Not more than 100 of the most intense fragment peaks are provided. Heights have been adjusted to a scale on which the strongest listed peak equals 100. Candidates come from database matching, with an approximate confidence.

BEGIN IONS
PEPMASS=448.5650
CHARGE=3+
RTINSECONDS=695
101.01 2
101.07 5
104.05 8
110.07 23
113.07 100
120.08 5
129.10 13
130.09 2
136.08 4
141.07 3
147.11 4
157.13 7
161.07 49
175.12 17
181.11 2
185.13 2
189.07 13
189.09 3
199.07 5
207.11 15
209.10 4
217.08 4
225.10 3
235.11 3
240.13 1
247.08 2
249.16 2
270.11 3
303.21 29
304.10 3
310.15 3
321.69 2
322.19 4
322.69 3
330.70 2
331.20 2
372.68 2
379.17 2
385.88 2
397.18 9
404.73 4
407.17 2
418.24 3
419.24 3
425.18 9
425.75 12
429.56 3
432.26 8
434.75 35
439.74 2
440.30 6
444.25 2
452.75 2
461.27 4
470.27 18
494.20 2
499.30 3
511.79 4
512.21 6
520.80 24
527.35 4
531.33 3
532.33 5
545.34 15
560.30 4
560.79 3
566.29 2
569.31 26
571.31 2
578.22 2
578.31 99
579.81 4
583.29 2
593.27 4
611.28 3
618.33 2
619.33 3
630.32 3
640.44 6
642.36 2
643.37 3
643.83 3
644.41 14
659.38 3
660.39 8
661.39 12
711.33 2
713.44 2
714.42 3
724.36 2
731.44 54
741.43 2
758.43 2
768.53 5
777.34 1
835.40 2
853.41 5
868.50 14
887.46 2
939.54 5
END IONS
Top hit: GMDTAHSVLEKR
Estimated confidence: 0.99
Other possibilities: n/a
Chemical formula: C55H94N18O19S | Precursor error: +5.1 ppm | Intensity explained: 61% | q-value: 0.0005 | From protein: Methyl-coenzyme M reductase subunit alpha (mcrA, Q6LWZ5) | Protein positions: 112-123 | Cleavage: one end was not made by the enzyme | Stretches of unproven order: none
Assignments:
175.12 y1
303.21 y2
432.26 y3
545.34 y4
644.41 y5
731.44 y6
868.50 y7
434.75 y7++
939.54 y8
470.27 y8++
520.80 y9++
578.31 y10++
385.88 y10+++
643.83 y11++
429.56 y11+++
189.07 b2
304.10 b3
714.42 y6-NH3
425.75 y7-H2O++
461.27 y8-H2O++
511.79 y9-H2O++
569.31 y10-H2O++
161.07 a2
189.09 int. DT-CO
199.07 int. DT-H2O
217.08 int. DT
225.10 int. HS
247.08 int. MD
310.15 int. TAH
397.18 int. TAHS
425.18 int. DTAH
104.05 immonium M
110.07 immonium H

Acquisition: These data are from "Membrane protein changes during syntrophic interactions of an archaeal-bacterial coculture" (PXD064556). Organisms in this study: Nitratidesulfovibrio vulgaris str. Hildenborough and Methanococcus maripaludis S2. Proteins were cut into peptides with trypsin. Instrument: Orbitrap Exploris 480 (fragmentation by HCD).